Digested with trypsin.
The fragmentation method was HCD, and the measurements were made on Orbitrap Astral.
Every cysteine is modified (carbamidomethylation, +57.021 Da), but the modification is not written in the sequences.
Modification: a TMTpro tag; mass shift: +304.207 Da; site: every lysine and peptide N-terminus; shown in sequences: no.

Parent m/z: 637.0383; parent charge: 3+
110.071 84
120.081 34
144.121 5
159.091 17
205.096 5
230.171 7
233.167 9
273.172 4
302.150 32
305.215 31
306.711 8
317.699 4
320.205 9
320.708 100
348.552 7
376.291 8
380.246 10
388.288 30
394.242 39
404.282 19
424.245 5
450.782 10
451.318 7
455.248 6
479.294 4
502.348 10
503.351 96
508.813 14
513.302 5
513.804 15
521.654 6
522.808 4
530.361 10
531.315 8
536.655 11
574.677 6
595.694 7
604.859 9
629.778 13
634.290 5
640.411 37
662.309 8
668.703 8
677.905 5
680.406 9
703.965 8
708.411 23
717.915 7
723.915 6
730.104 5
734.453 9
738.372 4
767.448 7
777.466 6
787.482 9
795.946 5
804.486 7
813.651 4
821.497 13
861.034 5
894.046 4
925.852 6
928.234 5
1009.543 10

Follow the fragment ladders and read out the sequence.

A precursor at m/z 637.0383 with charge 3+ means a neutral mass of 1908.093 Da.

For the y series, read from the C-terminus and start from water plus a proton (19.018):
y1 205.096: +186.078 = W
y2 302.150: +97.054 = P
y3 734.453: +432.303 = K(+304.21)
y ion 1009.543: +275.090 = maybe M(+15.99) + Q; order not shown
Whole peptide (MH+) minus the last y ion: 899.56 = maybe K(+304.21) + Y, after taking off the terminal +304.21; order not shown

b ions: N-terminus first, starting mass one proton (1.007):
b1 404.282: +403.275 = V with the terminal +304.21
b2 503.351: +99.069 = V
b3 640.411: +137.060 = H
b4 787.482: +147.071 = F

From b 787.482, y 1009.543 and the neutral mass: 113.08 = L/I

Partial sequence: VVHFL[gap 275.090]KPW. L stands for leucine or isoleucine, which have the same mass.

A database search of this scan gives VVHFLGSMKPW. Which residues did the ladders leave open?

275.090 Da is GSM, whose residues add up to 275.094.
Calculated mass 1908.094 Da; observed 1908.093 Da.

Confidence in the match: very strong
Fragment assignments: 205.096 = y1 | 302.150 = y2 | 734.453 = y3 | 1009.543 = y6 | 404.282 = b1 | 503.351 = b2 | 640.411 = b3 | 320.708 = b3 2+ | 787.482 = b4 | 394.242 = b4 2+ | 450.782 = b5 2+ | 479.294 = b6 2+ | 522.808 = b7 2+ | 804.486 = b9 2+ | 513.804 = b7-H2O 2+ | 376.291 = a1 | 530.361 = int(KP) | 110.071 = H immonium | 120.081 = F immonium | 159.091 = W immonium | 305.215 = intact tag